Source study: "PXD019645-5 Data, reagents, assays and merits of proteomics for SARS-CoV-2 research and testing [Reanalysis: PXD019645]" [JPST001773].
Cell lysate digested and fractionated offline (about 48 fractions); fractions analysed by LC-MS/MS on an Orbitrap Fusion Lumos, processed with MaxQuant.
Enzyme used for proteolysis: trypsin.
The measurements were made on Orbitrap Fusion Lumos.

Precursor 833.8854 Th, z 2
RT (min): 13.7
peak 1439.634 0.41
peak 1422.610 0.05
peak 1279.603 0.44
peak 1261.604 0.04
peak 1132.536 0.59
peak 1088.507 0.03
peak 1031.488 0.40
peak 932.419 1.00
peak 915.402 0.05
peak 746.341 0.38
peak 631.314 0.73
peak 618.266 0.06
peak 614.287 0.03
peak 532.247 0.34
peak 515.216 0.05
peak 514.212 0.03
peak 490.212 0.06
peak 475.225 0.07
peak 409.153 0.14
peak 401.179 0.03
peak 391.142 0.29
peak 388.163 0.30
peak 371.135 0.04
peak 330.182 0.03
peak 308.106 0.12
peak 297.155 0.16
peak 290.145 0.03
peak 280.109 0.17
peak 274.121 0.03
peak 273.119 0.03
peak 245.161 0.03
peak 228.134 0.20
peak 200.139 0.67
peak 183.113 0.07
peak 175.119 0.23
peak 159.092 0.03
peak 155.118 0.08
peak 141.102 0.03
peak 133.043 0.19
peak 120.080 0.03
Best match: NIC[Carbamidomethyl]FTVWDVGGQDR
P(correct): 99%
Modified residues: carbamidomethylation on C3; Calculated monoisotopic mass: 1665.7569 Da; Error: -0.4 ppm; Share of listed intensity explained: 93%; Backbone bonds with an ion: 11 of 13; Precursor neutral mass: 1665.756 Da
Labelled peaks:
y1	175.12
y2	290.15
y4	475.23
y5	532.25
y6	631.31
y7	746.34
y8	932.42
y9	1031.49
y10	1132.54
y11	1279.60
y12	1439.63
b2	228.13
b3	388.16
y2-NH3	273.12
y3-NH3	401.18
y5-NH3	515.22
y6-NH3	614.29
y8-NH3	915.40
y11-H2O	1261.60
y12-NH3	1422.61
b3-NH3	371.14
b5-H2O	618.27
a2	200.14
internal IC[Carbamidomethyl]	274.12
internal C[Carbamidomethyl]F-CO	280.11
internal C[Carbamidomethyl]F	308.11
internal C[Carbamidomethyl]FT-H2O	391.14
internal C[Carbamidomethyl]FT	409.15
imm(F)	120.08
imm(C(cam))	133.04
imm(W)	159.09